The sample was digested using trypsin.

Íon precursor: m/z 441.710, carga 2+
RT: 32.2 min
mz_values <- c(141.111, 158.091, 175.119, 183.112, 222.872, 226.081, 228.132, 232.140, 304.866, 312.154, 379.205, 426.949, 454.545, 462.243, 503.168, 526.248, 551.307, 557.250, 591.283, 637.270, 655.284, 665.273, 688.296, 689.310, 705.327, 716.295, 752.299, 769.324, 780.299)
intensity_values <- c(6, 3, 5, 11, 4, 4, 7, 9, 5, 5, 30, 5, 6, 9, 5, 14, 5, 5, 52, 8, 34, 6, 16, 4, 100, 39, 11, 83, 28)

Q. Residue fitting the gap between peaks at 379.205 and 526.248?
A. Observed 147.043, residue mass 147.035, matched to methionine (M) with oxidation.

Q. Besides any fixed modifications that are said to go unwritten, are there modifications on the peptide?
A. Yes, it is modified: oxidation on M4.

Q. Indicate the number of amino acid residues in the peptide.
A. Its length is 7 residues.

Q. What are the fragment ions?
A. 175.119 [y1 +R]; 232.140 [y2 +G]; 379.205 [y3 +F]; 526.248 [y4 +M[Oxidation]]; 655.284 [y5 +E]; 769.324 [y6 +N]; 228.132 [b2 +IN]; 158.091 [y1-NH3]; 462.243 [y4-CH4SO]; 591.283 [y5-CH4SO]; 637.270 [y5-H2O]; 705.327 [y6-CH4SO]; 752.299 [y6-NH3]

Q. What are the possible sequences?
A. INEM[Oxidation]FGR
Certainty: confident

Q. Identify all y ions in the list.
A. y1, y2, y3, y4, y5 and y6.